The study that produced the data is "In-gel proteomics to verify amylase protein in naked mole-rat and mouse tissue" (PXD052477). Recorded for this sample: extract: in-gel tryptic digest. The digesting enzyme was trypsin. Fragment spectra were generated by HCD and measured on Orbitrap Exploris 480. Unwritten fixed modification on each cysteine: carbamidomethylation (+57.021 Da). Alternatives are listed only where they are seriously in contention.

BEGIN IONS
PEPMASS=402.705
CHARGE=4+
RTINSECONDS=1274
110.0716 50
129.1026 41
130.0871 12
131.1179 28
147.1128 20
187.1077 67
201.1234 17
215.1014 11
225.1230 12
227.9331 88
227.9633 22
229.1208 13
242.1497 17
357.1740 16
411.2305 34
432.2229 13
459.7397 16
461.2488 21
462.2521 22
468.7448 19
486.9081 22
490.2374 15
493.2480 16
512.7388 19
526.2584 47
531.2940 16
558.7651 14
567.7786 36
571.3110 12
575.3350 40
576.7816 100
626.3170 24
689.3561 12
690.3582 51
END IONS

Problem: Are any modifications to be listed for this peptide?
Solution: No modification to report.

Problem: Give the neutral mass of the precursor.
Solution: In daltons, 1606.791, from (m/z − 1.00728) × 4.

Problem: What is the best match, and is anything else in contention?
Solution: LQDVTDDHIRMHK
Est. probability: 99%
Lower-ranked matches: none

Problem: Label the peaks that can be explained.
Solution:
110.0716 → imm H
129.1026 → y1-H2O
130.0871 → y1-NH3
147.1128 → y1
187.1077 → int(DV-CO)
201.1234 → int(VT)
215.1014 → int(DV)
225.1230 → b2-NH3
242.1497 → b2
357.1740 → b3
411.2305 → y6++
459.7397 → y7-H2O++
468.7448 → y7++
526.2584 → y8++
567.7786 → y9-H2O++
571.3110 → y4
576.7816 → y9++
626.3170 → y10++

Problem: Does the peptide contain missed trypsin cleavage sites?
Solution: Missed sites: 1, after R10.

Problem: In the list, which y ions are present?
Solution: y1, y4, y6, y7, y8, y9 and y10.